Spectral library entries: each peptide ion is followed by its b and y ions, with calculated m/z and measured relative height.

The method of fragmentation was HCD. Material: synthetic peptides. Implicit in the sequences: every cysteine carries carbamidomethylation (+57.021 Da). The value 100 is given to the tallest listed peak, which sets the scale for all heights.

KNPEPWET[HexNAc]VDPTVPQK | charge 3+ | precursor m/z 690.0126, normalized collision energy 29
147.113 4 y1+
243.145 8 b2+
275.171 2 y2+
335.200 5 y6++
372.224 100 y3+
469.241 17 b4+
471.293 3 y4+
669.393 49 y6+
752.373 3 b6+
784.420 14 y7+
881.415 6 b7+
883.488 4 y8+

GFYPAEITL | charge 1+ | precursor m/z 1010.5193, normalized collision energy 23
368.160 4 b3+
465.213 4 b4+
475.276 2 y4+
536.250 5 b5+
643.366 100 y6+
665.293 41 b6+
778.377 98 b7+
806.429 24 y7+
879.425 38 b8+

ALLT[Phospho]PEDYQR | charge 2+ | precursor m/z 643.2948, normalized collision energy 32
175.119 7 y1+
185.128 36 b2+
298.213 3 b3+
303.178 2 y2+
404.185 19 y6++
466.241 16 y3+
581.268 10 y4+
710.310 13 y5+
807.363 100 y6+
988.377 3 y7+
1101.461 5 y8+

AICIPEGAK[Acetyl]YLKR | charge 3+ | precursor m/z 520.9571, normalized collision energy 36
175.119 11 y1+
185.128 11 b2+
303.214 5 y2+
345.159 17 b3+
375.237 1 y5++
410.756 1 y6++
416.298 4 y3+
439.266 11 y7++
503.788 10 y8++
552.314 100 y9++
579.361 11 y4+
608.856 5 y10++
749.467 10 y5+
820.504 5 y6+
877.525 53 y7+
1006.568 31 y8+
1103.621 67 y9+

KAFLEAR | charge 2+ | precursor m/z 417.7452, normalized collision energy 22
175.119 5 y1+
200.139 12 b2+
246.156 7 y2+
347.208 5 b3+
375.199 9 y3+
488.283 19 y4+
589.334 5 b5+
635.351 81 y5+
706.388 100 y6+